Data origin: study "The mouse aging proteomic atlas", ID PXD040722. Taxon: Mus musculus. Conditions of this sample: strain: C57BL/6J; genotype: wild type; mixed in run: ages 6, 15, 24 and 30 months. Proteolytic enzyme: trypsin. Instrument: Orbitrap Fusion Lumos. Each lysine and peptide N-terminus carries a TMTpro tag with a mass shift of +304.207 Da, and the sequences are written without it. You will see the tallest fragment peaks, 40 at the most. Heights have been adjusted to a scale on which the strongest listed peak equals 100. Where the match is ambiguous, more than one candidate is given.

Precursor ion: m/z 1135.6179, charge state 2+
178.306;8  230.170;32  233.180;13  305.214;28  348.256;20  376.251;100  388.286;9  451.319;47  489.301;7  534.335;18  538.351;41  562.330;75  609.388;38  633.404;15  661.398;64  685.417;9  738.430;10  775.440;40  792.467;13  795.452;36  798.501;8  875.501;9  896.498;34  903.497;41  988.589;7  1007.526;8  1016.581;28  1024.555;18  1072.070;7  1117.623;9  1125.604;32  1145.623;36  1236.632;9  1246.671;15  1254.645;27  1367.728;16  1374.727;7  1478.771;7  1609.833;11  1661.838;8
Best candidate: AWVNQLETQTGEASK
Match probability: 99%
Mods: only the fixed ones | Monoisotopic mass: 2269.2200 Da | Precursor error: +0.6 ppm | Protein: Ras GTPase-activating-like protein IQGAP2 (Iqgap2, Q3UQ44) | Location: 1010-1024 | Residues the ladder does not order: none
Explained peaks:
- 451.319: y1
- 538.351: y2
- 609.388: y3
- 738.430: y4
- 795.452: y5
- 896.498: y6
- 1024.555: y7
- 1125.604: y8
- 1254.645: y9
- 1367.728: y10
- 1609.833: y12
- 376.251: b1
- 562.330: b2
- 661.398: b3
- 775.440: b4
- 903.497: b5
- 1016.581: b6
- 1145.623: b7
- 1246.671: b8
- 1374.727: b9
- 1661.838: b12
- 1007.526: y7-NH3
- 1236.632: y9-H2O
- 1478.771: y11-NH3
- 348.256: a1
- 534.335: a2
- 633.404: a3
- 875.501: a5
- 988.589: a6
- 1117.623: a7
- 305.214: intact tag